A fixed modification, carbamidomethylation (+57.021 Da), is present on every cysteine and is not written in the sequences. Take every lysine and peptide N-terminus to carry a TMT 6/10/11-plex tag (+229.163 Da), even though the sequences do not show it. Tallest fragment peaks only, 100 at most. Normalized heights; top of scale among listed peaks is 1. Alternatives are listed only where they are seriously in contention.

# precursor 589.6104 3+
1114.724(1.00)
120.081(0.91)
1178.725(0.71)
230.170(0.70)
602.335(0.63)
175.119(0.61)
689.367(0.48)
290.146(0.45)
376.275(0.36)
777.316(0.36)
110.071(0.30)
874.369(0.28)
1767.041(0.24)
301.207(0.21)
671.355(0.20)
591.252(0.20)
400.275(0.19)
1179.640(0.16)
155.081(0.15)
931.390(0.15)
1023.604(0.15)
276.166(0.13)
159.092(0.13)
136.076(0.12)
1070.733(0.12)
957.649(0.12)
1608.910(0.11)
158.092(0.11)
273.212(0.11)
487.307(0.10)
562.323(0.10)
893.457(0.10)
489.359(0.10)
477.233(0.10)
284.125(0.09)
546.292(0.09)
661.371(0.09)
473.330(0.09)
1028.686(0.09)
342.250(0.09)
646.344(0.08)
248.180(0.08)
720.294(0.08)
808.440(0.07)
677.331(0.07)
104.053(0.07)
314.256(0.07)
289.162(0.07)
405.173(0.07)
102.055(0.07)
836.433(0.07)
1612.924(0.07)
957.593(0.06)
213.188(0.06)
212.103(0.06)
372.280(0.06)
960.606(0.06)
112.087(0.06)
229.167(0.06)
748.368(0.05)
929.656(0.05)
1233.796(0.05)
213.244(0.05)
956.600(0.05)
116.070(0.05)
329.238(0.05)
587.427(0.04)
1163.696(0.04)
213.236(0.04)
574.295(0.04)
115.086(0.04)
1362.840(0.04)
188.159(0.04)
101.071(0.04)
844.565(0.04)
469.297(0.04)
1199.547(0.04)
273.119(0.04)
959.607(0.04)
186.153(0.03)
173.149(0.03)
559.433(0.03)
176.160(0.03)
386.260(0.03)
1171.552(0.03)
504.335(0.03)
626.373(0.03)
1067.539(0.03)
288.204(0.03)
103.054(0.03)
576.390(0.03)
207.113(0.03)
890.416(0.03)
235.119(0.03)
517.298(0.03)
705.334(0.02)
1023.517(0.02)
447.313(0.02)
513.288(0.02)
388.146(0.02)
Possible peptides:
- AVSDSFGPGEWDDR | 99%
Formula: C74[13C]4H112N19[15N]O27
Error: -0.9 ppm
Backbone bonds with an ion: 13 of 13
Organism: Homo sapiens
Neutral mass: 1765.809 Da
Peak identities: [(175.119, "y1"), (290.146, "y2"), (405.173, "y3"), (591.252, "y4"), (720.294, "y5"), (777.316, "y6"), (874.369, "y7"), (931.390, "y8"), (301.207, "b1"), (400.275, "b2"), (487.307, "b3"), (602.335, "b4"), (689.367, "b5"), (836.433, "b6"), (893.457, "b7"), (158.092, "y1-NH3"), (273.119, "y2-NH3"), (388.146, "y3-NH3"), (469.297, "b3-H2O"), (671.355, "b5-H2O"), (273.212, "a1"), (372.280, "a2"), (661.371, "a5"), (808.440, "a6"), (155.081, "int. GP"), (212.103, "int. GPG"), (284.125, "int. PGE"), (102.055, "Imm-E"), (112.087, "Imm-R-NH3"), (120.081, "Imm-F"), (159.092, "Imm-W"), (230.170, "whole tag")]

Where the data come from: Derived from Homo sapiens. Experimental condition: material: esophageal biopsy; multiplexed: Barrett's esophagus, paired adjacent normal and non-Barrett's control biopsies. Proteins were subjected to digestion with trypsin. The instrument used was Q Exactive HF-X. Note that fragments of known charge are reported as if singly charged.